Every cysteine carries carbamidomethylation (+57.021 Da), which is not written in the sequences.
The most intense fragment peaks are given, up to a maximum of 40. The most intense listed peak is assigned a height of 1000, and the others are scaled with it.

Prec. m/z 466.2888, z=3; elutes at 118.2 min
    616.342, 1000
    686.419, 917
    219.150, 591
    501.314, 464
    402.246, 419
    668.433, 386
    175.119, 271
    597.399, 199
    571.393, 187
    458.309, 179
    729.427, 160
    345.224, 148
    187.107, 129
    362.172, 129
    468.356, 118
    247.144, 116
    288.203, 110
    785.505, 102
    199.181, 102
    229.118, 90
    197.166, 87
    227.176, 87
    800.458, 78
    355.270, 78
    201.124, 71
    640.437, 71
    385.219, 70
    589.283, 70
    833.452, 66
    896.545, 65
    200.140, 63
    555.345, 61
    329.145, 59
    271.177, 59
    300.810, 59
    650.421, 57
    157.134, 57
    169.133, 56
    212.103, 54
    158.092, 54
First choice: KLLLEALDVNIR
Conf.: confident, 99%
Chemical formula: C63H113N17O18
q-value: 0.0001
Protein match: Gamma-butyrobetaine dioxygenase (Bbox1, Q9QZU7)
Location: 52-63
Measured neutral mass: 1395.845 Da
Residues whose order the peaks leave open: K1-L3
Peak annotations:
    616.342, 1000 y5
    686.419, 917 unknown
    219.150, 591 unknown
    501.314, 464 y4
    402.246, 419 y3
    668.433, 386 b6
    175.119, 271 y1
    597.399, 199 b5
    571.393, 187 unknown
    458.309, 179 unknown
    729.427, 160 y6
    345.224, 148 unknown
    187.107, 129 unknown
    362.172, 129 unknown
    468.356, 118 b4
    247.144, 116 unknown
    288.203, 110 y2
    785.505, 102 unknown
    199.181, 102 internal LL-CO
    229.118, 90 internal LD
    197.166, 87 unknown
    227.176, 87 internal LL
    800.458, 78 y7
    355.270, 78 b3
    201.124, 71 internal LD-CO
    640.437, 71 a6
    385.219, 70 y3-NH3
    589.283, 70 unknown
    833.452, 66 unknown
    896.545, 65 b8
    200.140, 63 unknown
    555.345, 61 unknown
    329.145, 59 internal DVN
    271.177, 59 y2-NH3
    300.810, 59 unknown
    650.421, 57 b6-H2O
    157.134, 57 unknown
    169.133, 56 b3-H2O++
    212.103, 54 unknown
    158.092, 54 y1-NH3
Likely co-fragmented peptide: FVDILGLR (2+, m/z 466.78): b2 247.144, y3 345.224, b3 362.172, y4 458.309, y5 571.393, y6 686.419

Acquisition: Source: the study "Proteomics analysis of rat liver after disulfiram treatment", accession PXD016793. The sample was obtained from Rattus norvegicus. Liver homogenized in sodium deoxycholate buffer, reduced/alkylated (TCEP, chloroacetamide), trypsin digested, SDB-RPS StageTip cleanup; nanoLC C18 120 min gradient, Q Exactive HF-X DDA top20 HCD positive mode; MaxQuant LFQ. The protease here was trypsin. Fragmentation was done with HCD.